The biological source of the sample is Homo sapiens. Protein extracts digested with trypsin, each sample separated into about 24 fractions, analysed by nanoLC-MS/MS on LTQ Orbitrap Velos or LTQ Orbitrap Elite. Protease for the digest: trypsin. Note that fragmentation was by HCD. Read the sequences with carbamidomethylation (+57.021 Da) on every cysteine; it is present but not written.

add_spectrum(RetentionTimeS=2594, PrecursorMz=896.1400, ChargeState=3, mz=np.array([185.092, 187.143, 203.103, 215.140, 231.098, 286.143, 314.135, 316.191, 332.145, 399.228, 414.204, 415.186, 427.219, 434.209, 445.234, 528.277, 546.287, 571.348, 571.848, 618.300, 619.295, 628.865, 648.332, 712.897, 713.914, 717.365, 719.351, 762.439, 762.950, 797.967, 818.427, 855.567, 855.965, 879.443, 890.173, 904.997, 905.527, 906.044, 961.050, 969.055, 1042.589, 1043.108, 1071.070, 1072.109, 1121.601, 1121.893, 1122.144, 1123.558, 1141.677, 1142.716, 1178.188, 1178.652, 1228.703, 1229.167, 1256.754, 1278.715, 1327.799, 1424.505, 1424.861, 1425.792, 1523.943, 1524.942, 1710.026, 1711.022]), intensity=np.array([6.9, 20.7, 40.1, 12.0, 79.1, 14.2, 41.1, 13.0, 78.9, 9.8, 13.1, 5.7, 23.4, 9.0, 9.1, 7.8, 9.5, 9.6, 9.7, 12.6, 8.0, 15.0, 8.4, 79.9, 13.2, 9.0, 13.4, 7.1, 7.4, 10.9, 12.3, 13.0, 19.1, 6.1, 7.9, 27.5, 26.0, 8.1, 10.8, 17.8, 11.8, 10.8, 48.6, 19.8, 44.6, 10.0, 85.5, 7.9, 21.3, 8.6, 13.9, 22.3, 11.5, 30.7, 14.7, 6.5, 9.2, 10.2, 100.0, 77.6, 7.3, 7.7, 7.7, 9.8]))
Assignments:
m/z 203.103: a2
m/z 231.098: b2
m/z 286.143: internal VDA
m/z 314.135: b3-H2O
m/z 316.191: internal TIT
m/z 332.145: b3
m/z 414.204: internal QVDA
m/z 427.219: b4-H2O
m/z 434.209: internal TGFQ
m/z 445.234: b4
m/z 528.277: b5-H2O
m/z 546.287: b5
m/z 571.348: y10++
m/z 571.848: y10++ isotope
m/z 628.865: y11++
m/z 712.897: y13++
m/z 762.439: y14++
m/z 797.967: y15++
m/z 904.997: y17++
m/z 1071.070: y20++
m/z 1121.601: y21++
m/z 1141.677: y10
Assignment: TETITGFQVDAVPAN[+0.9840]GQTPIQRTIK (prob. 90%)
Theoretical neutral mass: 2685.3974 Da | Matched intensity: 46% | From protein: Fibronectin (FN1, P02751) | Residues: 1929-1953 | Protein's organism: Homo sapiens | Precursor neutral mass: 2685.398 Da